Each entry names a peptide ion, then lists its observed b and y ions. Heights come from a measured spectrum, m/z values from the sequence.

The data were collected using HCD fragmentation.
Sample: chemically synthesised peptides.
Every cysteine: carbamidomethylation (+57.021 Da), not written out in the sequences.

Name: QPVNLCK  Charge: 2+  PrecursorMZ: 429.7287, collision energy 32
147.113 [420] = y1
226.119 [20] = b2
307.143 [999] = y2
365.699 [90] = y6++
420.228 [430] = y3
534.270 [909] = y4
633.339 [470] = y5
712.345 [120] = b6
730.392 [50] = y6

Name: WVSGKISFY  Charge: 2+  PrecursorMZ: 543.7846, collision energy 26
182.081 [150] = y1
286.155 [280] = b2
329.150 [50] = y2
373.187 [20] = b3
453.248 [10] = b8++
657.361 [10] = y5
714.382 [80] = y6
758.420 [30] = b7
801.414 [999] = y7
900.483 [140] = y8
905.488 [40] = b8

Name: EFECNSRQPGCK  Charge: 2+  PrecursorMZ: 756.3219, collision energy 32
147.113 [166] = y1
277.118 [233] = b2
307.143 [366] = y2
364.165 [100] = y3
406.161 [100] = b3
461.218 [999] = y4
526.217 [67] = b8++
553.745 [400] = y9++
618.266 [400] = y10++
683.269 [67] = b11++
691.801 [300] = y11++
745.377 [100] = y6
832.409 [200] = y7
923.368 [333] = b7
946.452 [300] = y8
1051.426 [566] = b8
1106.483 [433] = y9
1205.500 [200] = b10
1235.526 [300] = y10
1365.531 [133] = b11

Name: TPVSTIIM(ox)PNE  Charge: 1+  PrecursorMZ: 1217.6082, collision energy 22
359.156 [70] = y3
486.256 [20] = b5
506.192 [170] = y4
599.340 [160] = b6
619.276 [70] = y5
712.424 [220] = b7
732.360 [40] = y6
833.407 [40] = y7
859.459 [999] = b8
920.439 [70] = y8
1019.508 [20] = y9
1070.555 [80] = b10
1116.561 [20] = y10

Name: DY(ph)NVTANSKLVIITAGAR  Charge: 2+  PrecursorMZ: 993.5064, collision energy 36
175.119 [240] = y1
303.178 [110] = y3
359.064 [410] = b2
374.215 [140] = y4
473.107 [999] = b3
475.262 [300] = y5
572.175 [280] = b4
588.346 [340] = y6
701.430 [490] = y7
707.922 [130] = y14++
800.499 [549] = y8
913.583 [589] = y9
1041.678 [350] = y10
1128.710 [579] = y11
1242.753 [659] = y12
1313.790 [579] = y13
1414.838 [579] = y14

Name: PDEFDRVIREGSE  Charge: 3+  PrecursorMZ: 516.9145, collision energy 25
148.060 [30] = y1
213.087 [170] = b2
342.130 [50] = b3
380.667 [20] = b6++
430.201 [10] = b7++
473.259 [150] = y8++
530.773 [40] = y9++
577.258 [10] = y5
604.225 [20] = b5
604.307 [130] = y10++
668.828 [470] = y11++
690.342 [10] = y6
701.341 [20] = b12++
726.342 [999] = y12++
789.410 [10] = y7

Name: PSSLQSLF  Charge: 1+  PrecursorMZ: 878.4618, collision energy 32
166.086 [210] = y1
185.092 [220] = b2
272.124 [929] = b3
279.170 [130] = y2
385.208 [699] = b4
494.261 [150] = y4
513.267 [999] = b5
600.299 [599] = b6
713.383 [240] = b7